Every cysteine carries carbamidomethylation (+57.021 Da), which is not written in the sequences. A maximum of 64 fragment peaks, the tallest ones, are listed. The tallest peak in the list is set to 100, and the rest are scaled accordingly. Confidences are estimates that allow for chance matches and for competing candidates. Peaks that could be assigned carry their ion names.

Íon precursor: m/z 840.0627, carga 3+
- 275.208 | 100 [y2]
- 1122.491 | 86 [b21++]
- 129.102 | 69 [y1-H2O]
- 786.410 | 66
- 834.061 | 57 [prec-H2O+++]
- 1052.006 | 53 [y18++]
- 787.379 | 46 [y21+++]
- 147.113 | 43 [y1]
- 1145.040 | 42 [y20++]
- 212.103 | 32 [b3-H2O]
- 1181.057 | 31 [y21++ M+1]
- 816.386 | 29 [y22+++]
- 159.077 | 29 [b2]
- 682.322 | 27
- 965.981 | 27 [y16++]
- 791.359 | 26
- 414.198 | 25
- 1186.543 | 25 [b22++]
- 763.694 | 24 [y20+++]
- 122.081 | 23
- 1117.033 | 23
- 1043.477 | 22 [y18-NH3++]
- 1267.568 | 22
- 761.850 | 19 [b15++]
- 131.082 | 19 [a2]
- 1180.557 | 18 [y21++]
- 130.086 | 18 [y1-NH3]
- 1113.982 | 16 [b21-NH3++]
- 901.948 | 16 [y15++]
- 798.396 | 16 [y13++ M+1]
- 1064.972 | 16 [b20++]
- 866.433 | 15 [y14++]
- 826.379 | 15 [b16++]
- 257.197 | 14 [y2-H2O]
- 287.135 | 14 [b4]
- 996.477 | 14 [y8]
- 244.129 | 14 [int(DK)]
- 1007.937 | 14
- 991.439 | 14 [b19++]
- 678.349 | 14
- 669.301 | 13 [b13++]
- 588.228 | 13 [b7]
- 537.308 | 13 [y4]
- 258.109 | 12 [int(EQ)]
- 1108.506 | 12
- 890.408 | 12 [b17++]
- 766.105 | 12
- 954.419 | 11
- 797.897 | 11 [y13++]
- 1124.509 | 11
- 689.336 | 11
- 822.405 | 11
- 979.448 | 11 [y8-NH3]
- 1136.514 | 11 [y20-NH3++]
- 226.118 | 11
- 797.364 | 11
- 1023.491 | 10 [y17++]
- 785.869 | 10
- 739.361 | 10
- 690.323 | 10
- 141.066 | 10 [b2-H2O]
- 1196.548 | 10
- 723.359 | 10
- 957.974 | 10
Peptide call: ASAGEGDQAHREQGKEQAMFDKK
Confidence: confident
Alternative assignments: none close
Calculated mass: 2517.1666 Da; Precursor mass error: -0.1 ppm; Bonds covered: 18 of 22; Source protein: Synemin (SYNM, O15061); Taxon: Homo sapiens; Precursor neutral mass: 2517.166 Da

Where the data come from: In terms of species, the sample is from Homo sapiens. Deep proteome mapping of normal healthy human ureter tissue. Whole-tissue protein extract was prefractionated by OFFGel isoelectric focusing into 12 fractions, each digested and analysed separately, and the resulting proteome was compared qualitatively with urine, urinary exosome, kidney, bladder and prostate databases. Sample details: run type: fraction series; material: ureter tissue; clinical group: healthy; extract: whole tissue protein extract, OFFGel isoelectric focusing prefractionation, tryptic digest; method: Q Exactive, 120 min reversed-phase gradient, DDA; fraction: OFFGel fraction 3. Protease used: trypsin. MS2 fragmentation method: HCD.